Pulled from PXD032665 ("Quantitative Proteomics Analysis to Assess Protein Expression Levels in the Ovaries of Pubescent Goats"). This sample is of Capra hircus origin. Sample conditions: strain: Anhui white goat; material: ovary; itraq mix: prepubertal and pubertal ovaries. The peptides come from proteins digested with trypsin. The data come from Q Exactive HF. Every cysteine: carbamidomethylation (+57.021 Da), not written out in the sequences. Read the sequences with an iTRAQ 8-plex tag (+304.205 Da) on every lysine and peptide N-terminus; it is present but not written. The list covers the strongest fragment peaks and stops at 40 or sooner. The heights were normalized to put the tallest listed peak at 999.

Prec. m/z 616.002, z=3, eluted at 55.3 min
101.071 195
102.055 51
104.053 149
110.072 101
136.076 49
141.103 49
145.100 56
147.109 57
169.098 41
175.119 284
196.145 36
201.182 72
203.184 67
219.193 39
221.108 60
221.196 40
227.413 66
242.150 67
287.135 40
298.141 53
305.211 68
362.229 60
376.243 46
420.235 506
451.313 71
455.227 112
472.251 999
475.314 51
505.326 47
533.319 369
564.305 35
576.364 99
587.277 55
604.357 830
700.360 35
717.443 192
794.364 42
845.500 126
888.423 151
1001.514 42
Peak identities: 175.119 y1; 472.251 y4; 587.277 y5; 700.360 y6; 888.423 y8; 1001.514 y9; 420.235 b1; 533.319 b2; 604.357 b3; 717.443 b4; 845.500 b5; 287.135 y2-NH3; 455.227 y4-NH3; 505.326 a2; 576.364 a3; 141.103 int PA-CO; 169.098 int PA; 242.150 int IQ; 298.141 int PAE; 101.071 immonium Q; 102.055 immonium E; 104.053 immonium M; 305.211 cleaved tag
ID: DLAIQLGMLDPAER (confidence 99%)
PTMs: only the fixed ones; Chemical formula: C73[13C]7H136N21[15N]O25S; Calculated mass: 1844.9973 Da; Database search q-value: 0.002; Observed mass: 1844.984 Da; Residues the ladder does not order: G7-M8, P11-E13